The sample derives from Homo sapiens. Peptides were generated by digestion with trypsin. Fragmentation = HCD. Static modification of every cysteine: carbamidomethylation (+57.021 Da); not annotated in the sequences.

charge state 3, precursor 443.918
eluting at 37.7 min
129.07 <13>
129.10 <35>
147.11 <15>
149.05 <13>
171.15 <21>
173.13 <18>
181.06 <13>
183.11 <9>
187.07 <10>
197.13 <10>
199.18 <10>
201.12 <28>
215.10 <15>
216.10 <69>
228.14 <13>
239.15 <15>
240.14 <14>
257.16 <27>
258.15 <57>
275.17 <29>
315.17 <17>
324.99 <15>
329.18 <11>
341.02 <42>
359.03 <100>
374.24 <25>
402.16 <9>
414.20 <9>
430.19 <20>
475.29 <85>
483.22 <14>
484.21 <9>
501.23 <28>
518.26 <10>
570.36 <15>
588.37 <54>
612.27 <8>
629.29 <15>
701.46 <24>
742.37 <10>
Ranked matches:
  SQVDAQLLTVQK (0.99)
Chemical formula: C57H100N16O20; Monoisotopic mass: 1328.7300 Da; Backbone bonds with an ion: 10 of 11; Source protein: E3 ubiquitin-protein ligase BRE1B (RNF40, O75150); Protein positions: 819-830; Precursor neutral mass: 1328.732 Da; Stretches of unproven order: S1-Q2
Labelled peaks:
129.07 <13> = unassigned
129.10 <35> = y1-H2O+
147.11 <15> = y1+
149.05 <13> = unassigned
171.15 <21> = unassigned
173.13 <18> = internal-TV-CO
181.06 <13> = unassigned
183.11 <9> = internal-TV-H2O
187.07 <10> = internal-DA
197.13 <10> = unassigned
199.18 <10> = unassigned
201.12 <28> = internal-TV
215.10 <15> = internal-VD
216.10 <69> = b2+
228.14 <13> = internal-QV
239.15 <15> = unassigned
240.14 <14> = unassigned
257.16 <27> = y2-H2O+
258.15 <57> = y2-NH3+
275.17 <29> = y2+
315.17 <17> = b3+
324.99 <15> = unassigned
329.18 <11> = internal-TVQ
341.02 <42> = unassigned
359.03 <100> = unassigned
374.24 <25> = y3+
402.16 <9> = unassigned
414.20 <9> = internal-QVDA
430.19 <20> = b4+
475.29 <85> = y4+
483.22 <14> = b5-H2O+
484.21 <9> = b5-NH3+
501.23 <28> = b5+
518.26 <10> = unassigned
570.36 <15> = y5-H2O+
588.37 <54> = y5+
612.27 <8> = b6-NH3+
629.29 <15> = b6+
701.46 <24> = y6+
742.37 <10> = b7+